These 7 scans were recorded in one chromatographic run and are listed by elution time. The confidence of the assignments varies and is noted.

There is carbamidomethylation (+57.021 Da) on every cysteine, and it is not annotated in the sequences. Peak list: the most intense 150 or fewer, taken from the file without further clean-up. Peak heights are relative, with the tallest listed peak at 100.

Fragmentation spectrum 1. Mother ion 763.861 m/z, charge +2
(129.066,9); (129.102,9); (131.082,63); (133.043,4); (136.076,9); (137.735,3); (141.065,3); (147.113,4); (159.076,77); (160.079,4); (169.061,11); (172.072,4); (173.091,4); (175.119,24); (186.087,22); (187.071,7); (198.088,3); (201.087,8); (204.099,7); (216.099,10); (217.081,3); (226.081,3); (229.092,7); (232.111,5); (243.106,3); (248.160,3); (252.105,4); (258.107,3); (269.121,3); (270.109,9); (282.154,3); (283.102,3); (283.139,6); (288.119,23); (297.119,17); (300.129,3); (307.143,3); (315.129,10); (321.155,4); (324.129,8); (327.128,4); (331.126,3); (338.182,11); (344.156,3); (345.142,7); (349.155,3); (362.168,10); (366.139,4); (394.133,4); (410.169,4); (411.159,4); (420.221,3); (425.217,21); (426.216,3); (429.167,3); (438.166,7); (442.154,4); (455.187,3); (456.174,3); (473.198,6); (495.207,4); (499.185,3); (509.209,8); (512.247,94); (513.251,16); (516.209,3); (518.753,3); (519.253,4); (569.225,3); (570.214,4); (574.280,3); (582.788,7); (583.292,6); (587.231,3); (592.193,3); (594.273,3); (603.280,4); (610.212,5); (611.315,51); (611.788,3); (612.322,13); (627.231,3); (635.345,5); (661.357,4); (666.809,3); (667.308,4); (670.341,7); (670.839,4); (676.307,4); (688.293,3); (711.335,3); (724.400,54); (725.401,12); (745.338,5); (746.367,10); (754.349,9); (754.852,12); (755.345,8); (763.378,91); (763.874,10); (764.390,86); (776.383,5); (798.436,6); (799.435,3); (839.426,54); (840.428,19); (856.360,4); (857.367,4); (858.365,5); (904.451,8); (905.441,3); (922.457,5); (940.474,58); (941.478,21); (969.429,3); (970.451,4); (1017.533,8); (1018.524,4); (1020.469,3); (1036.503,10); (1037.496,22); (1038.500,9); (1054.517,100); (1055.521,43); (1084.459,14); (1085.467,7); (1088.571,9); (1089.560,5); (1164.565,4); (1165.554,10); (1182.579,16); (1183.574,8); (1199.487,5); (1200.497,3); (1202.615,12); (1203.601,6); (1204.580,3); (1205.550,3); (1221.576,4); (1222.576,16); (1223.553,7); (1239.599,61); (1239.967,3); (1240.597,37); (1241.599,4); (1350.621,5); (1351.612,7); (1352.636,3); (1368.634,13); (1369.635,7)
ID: no reliable match

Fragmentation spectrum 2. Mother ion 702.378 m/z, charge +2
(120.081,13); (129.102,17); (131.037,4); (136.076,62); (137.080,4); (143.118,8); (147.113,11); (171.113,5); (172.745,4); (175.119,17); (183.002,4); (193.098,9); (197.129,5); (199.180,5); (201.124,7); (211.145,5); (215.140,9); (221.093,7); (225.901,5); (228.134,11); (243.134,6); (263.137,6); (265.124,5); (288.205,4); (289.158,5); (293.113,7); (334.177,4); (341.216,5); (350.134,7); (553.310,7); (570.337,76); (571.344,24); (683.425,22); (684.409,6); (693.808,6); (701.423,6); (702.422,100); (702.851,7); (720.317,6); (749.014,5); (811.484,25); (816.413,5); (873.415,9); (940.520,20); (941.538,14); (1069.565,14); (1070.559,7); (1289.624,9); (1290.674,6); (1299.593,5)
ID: IGYEEQIPGQLR isolated at M+1 (almost certain)
Chemical formula: C62H99N17O20
Share of listed intensity explained: 53%
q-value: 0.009
Stretches of unproven order: I1-G2, P8-Q10
Labelled peaks: 136.076 (imm(Y)) | 137.080 (imm(Y) 13C) | 143.118 (a2) | 171.113 (b2) | 175.119 (y1) | 193.098 (internal GY-CO) | 211.145 (internal IP) | 221.093 (internal GY) | 288.205 (y2) | 293.113 (internal YE) | 334.177 (b3) | 350.134 (internal GYE) | 553.310 (y5-NH3) | 570.337 (y5) | 571.344 (y5 13C) | 683.425 (y6) | 720.317 (b6) | 811.484 (y7) | 940.520 (y8) | 1069.565 (y9) | 1070.559 (y9 13C)

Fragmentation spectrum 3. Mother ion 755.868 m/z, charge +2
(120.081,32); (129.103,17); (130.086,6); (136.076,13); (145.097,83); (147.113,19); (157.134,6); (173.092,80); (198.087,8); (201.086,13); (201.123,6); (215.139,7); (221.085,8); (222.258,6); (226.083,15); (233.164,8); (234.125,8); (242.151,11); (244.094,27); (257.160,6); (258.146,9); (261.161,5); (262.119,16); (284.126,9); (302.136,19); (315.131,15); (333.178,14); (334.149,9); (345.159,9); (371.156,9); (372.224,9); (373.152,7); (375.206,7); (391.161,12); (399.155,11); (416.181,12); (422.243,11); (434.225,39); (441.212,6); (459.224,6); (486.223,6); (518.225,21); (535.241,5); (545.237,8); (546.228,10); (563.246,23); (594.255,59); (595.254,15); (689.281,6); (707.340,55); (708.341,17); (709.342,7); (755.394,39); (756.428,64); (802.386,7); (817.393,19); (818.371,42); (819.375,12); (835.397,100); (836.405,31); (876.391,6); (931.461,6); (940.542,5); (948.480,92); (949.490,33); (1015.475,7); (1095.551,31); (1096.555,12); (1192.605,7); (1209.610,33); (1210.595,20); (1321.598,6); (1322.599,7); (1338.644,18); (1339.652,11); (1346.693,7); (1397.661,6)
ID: TAENFR[Methyl]ALCTGEK (highly likely)
Chemical formula: C63H103N19O22S
Share of listed intensity explained: 62%
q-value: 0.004
Stretches of unproven order: T1-A2, R6-A7, G11-E12
Labelled peaks: 120.081 (imm(F)) | 129.103 (y1-H2O) | 130.086 (y1-NH3) | 145.097 (a2) | 147.113 (y1) | 173.092 (b2) | 201.086 (internal AE) | 226.083 (internal EN-H2O) | 234.125 (internal NF-CO) | 244.094 (internal EN) | 258.146 (y2-H2O) | 262.119 (internal NF) | 284.126 (b3-H2O) | 302.136 (b3) | 315.131 (internal AEN) | 333.178 (y3) | 345.159 (internal ALC) | 373.152 (internal ENF-H2O) | 391.161 (internal ENF) | 399.155 (b4-NH3) | 416.181 (b4) | 434.225 (y4) | 545.237 (b5-H2O) | 546.228 (b5-NH3) | 563.246 (b5) | 594.255 (y5) | 595.254 (y5 13C) | 707.340 (y6) | 708.341 (y6 13C) | 709.342 (y6 13C2) | 931.461 (y8-NH3) | 948.480 (y8) | 949.490 (y8 13C) | 1095.551 (y9) | 1096.555 (y9 13C) | 1209.610 (y10) | 1321.598 (y11-NH3) | 1322.599 (y11-NH3 13C) | 1338.644 (y11) | 1339.652 (y11 13C)

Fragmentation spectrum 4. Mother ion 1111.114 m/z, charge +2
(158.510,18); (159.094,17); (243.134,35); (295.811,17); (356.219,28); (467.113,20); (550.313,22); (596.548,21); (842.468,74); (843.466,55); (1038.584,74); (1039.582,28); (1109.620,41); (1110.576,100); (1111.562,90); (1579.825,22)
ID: ELIITAGGENIAPIPIEDNIK isolated at M+1 (about even)
Labelled peaks: 243.134 (b2) | 356.219 (b3) | 1038.584 (y9) | 1039.582 (y9 13C) | 1579.825 (y15)

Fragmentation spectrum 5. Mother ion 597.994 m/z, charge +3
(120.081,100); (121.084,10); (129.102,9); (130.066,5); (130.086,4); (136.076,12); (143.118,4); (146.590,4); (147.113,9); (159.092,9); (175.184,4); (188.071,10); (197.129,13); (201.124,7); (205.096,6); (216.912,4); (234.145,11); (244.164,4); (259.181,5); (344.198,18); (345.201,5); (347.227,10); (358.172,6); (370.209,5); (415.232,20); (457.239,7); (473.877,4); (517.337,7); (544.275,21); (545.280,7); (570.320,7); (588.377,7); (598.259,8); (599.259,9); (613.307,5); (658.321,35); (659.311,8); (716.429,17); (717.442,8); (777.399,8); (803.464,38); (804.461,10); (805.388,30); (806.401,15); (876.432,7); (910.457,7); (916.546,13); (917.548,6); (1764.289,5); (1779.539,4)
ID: [Delta:H(2)C(2)]-LGFAENFALSGAAAVISK (highly likely)
Share of listed intensity explained: 73%
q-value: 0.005
Stretches of unproven order: L1-G2, G11-A12, A14-V15
Labelled peaks: 120.081 (imm(F)) | 121.084 (imm(F) 13C) | 129.102 (y1-H2O) | 130.086 (y1-NH3) | 147.113 (y1) | 197.129 (b2) | 201.124 (internal LS) | 205.096 (internal GF) | 234.145 (y2) | 344.198 (b3) | 345.201 (b3 13C) | 347.227 (y3) | 415.232 (b4) | 517.337 (y5) | 544.275 (b5) | 545.280 (b5 13C) | 588.377 (y6) | 658.321 (b6) | 716.429 (y8) | 777.399 (a7) | 803.464 (y9) | 804.461 (y9 13C) | 805.388 (b7) | 876.432 (b8) | 916.546 (y10) | 917.548 (y10 13C)

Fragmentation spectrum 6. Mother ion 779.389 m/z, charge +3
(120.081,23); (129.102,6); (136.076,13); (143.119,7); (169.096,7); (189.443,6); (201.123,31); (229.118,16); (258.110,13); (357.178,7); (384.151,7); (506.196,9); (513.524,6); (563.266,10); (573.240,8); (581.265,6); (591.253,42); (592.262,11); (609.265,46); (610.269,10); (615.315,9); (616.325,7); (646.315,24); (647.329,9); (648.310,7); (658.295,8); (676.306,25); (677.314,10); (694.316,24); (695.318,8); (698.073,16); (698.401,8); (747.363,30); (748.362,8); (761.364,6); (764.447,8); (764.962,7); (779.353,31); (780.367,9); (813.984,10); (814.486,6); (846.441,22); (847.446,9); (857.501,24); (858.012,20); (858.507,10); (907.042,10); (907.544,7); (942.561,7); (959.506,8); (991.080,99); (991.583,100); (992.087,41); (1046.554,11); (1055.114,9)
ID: AADMILLDDNFASIVTGVEEGR (highly likely)
Chemical formula: C100H162N26O36S
Share of listed intensity explained: 17%
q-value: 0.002
Stretches of unproven order: A1-D3, M4-L6, L7-A12, G17-R22
Labelled peaks: 120.081 (imm(F)) | 258.110 (b3) | 615.315 (b6) | 646.315 (y6) | 747.363 (y7) | 748.362 (y7 13C) | 846.441 (y8) | 847.446 (y8 13C) | 959.506 (y9) | 1046.554 (y10)

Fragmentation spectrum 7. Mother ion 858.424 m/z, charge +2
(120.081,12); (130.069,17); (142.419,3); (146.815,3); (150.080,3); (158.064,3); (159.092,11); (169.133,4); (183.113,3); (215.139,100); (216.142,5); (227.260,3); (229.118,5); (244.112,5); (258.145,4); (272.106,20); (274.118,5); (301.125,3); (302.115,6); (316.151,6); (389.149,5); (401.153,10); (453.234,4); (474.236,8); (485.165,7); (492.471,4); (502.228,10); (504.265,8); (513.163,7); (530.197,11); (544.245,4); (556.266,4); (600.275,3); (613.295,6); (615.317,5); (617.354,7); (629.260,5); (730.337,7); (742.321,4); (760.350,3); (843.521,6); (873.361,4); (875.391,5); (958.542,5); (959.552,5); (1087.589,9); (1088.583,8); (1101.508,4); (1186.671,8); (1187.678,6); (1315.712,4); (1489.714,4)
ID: [Delta:H(2)C(2)]-MNEEVEDLLLDLEK (highly likely)
Share of listed intensity explained: 36%
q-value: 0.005
Stretches of unproven order: D11-K14
Labelled peaks: 130.069 (a1) | 158.064 (b1) | 244.112 (a2) | 258.145 (y2-H2O) | 272.106 (b2) | 401.153 (b3) | 504.265 (y4) | 513.163 (b4-NH3) | 530.197 (b4) | 617.354 (y5) | 629.260 (b5) | 843.521 (y7) | 958.542 (y8) | 959.552 (y8 13C) | 1087.589 (y9) | 1088.583 (y9 13C) | 1186.671 (y10) | 1187.678 (y10 13C) | 1315.712 (y11)

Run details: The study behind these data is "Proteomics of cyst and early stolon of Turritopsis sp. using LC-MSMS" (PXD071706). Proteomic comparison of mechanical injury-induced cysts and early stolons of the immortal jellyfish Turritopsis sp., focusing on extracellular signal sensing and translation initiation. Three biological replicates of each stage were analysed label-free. Experimental condition: organism: Turritopsis sp; material: cyst; treatment: mechanical injury. Enzyme used for proteolysis: trypsin. The instrument was LTQ Orbitrap, and the fragmentation method was HCD.